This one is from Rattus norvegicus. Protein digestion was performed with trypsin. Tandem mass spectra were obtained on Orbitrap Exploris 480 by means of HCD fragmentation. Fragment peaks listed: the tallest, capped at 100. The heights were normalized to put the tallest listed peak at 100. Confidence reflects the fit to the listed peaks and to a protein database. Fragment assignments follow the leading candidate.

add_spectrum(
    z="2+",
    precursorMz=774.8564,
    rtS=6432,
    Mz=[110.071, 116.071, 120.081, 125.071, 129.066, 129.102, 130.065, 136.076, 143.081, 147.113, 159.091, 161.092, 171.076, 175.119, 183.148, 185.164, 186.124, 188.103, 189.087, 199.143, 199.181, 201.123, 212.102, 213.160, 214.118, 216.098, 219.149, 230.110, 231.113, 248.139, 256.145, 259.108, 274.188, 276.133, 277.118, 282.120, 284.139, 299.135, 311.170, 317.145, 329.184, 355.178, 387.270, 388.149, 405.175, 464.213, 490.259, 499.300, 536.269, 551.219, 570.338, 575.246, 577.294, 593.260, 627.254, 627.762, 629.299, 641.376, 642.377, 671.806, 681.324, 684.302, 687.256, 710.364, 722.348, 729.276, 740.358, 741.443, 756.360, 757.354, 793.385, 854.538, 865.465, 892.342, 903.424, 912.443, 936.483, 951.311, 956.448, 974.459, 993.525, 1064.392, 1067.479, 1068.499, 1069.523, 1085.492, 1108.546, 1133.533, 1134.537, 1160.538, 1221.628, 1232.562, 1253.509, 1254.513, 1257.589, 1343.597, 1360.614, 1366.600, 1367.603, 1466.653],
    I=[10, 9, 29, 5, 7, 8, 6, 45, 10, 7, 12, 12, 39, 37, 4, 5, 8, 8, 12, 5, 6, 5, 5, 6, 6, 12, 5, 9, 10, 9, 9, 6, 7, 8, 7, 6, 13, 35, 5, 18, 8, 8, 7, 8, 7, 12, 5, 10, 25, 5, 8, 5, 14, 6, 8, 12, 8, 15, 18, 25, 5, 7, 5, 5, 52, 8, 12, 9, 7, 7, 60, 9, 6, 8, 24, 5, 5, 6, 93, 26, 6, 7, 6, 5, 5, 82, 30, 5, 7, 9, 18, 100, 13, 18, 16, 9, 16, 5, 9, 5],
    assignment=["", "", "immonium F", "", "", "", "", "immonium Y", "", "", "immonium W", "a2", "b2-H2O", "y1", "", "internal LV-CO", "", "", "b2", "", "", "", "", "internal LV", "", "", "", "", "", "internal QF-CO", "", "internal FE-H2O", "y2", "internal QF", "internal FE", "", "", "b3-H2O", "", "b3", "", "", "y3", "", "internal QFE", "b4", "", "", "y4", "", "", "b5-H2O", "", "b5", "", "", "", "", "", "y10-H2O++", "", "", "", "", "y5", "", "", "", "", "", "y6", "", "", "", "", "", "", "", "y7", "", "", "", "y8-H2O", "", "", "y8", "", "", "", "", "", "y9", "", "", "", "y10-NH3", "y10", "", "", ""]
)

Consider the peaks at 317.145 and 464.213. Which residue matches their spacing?
Gap: 147.068 | Match: phenylalanine (F) | Residue mass: 147.068

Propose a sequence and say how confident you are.
STQFEYAWC[+45.9877]LVR
Match confidence: secure, 99%